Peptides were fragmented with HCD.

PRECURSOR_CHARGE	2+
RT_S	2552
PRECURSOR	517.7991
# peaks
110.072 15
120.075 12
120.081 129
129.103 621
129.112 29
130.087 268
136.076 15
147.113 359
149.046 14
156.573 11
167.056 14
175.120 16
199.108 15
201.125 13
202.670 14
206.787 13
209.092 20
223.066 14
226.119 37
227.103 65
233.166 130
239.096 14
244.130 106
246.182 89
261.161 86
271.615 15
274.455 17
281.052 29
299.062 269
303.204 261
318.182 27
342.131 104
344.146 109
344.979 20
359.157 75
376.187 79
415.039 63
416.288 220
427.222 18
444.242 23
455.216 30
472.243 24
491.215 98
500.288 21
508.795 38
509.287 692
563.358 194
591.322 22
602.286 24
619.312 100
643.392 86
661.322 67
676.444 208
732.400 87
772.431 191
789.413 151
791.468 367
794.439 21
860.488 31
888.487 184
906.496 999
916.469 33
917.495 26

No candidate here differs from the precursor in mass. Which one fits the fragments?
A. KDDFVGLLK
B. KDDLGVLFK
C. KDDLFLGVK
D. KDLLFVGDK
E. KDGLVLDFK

Option: C; peptide: KDDLFLGVK. Matches (b and y ions) = 7 for A, 9 for B, 15 for C, 5 for D and 5 for E.

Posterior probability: 99%
Fragment ions: 147.113 y_1; 246.182 y_2; 303.204 y_3; 416.288 y_4; 563.358 y_5; 676.444 y_6; 791.468 y_7; 906.496 y_8; 244.130 b_2; 359.157 b_3; 472.243 b_4; 619.312 b_5; 732.400 b_6; 789.413 b_7; 888.487 b_8; 129.103 y_1-H2O; 130.087 y_1-NH3; 226.119 b_2-H2O; 227.103 b_2-NH3; 342.131 b_3-NH3; 455.216 b_4-NH3; 602.286 b_5-NH3; 860.488 a_8; 508.795 precursor-H2O++; 509.287 precursor-NH3++; 233.166 LF-CO internal; 261.161 LF internal; 318.182 FLG internal; 344.146 DDL internal; 376.187 DLF internal; 491.215 DDLF internal; 120.081 Imm-F